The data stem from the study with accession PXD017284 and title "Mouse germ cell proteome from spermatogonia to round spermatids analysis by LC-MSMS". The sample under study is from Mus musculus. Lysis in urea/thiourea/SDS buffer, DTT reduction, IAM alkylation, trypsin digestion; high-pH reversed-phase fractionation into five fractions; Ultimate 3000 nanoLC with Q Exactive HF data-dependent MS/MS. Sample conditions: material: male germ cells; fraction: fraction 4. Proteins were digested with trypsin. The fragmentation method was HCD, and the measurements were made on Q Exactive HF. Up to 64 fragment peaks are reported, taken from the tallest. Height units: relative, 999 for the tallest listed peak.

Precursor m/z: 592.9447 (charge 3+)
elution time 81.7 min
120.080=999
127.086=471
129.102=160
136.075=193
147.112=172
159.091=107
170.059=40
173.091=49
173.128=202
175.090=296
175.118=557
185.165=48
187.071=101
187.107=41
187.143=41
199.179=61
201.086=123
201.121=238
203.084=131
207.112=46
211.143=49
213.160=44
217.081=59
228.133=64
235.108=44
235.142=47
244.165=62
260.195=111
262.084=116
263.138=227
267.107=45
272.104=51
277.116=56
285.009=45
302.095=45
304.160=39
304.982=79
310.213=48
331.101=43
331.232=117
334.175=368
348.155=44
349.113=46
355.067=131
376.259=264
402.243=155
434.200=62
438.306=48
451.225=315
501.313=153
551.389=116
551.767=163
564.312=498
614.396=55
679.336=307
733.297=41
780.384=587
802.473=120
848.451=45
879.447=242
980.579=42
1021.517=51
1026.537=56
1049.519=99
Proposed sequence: AMSIM[Oxidation]NSFVTDIFER
Est. probability: 99%
Modified residues: oxidation on M5
Error: -5.6 ppm
Intensity explained: 56%
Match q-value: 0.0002
From protein: Histone H2B type 1-A (H2bc1, P70696)
Protein positions: 60-74
Precursor neutral mass: 1775.812 Da
Residues whose order the peaks leave open: A1-M2, S3-F8
Ions assigned: 120.080 is immonium F, 780.384 is y6, 175.118 is y1, 564.312 is y4, 334.175 is int(SFV), 451.225 is y3, 679.336 is y5, 175.090 is a2, 879.447 is y7, 201.121 is int(SI), 173.128 is int(SI-CO), 203.084 is b2, 262.084 is int(M[Oxidation]N), 434.200 is y3-NH3, 217.081 is int(TD), 277.116 is int(FE), 272.104 is b3-H2O, 349.113 is int(M[Oxidation]NS), 207.112 is int(SF-CO), 348.155 is int(SIM[Oxidation]), 235.108 is int(SF), 733.297 is b7-H2O, 304.160 is y2
Probably co-isolated: KPLVIIAEDVDGEALSTLVLNR, 4+, precursor 592.08. Ions: 402.243 is y3, 438.306 is b4, 501.313 is y4, 551.389 is b5, 614.396 is y5, 802.473 is y7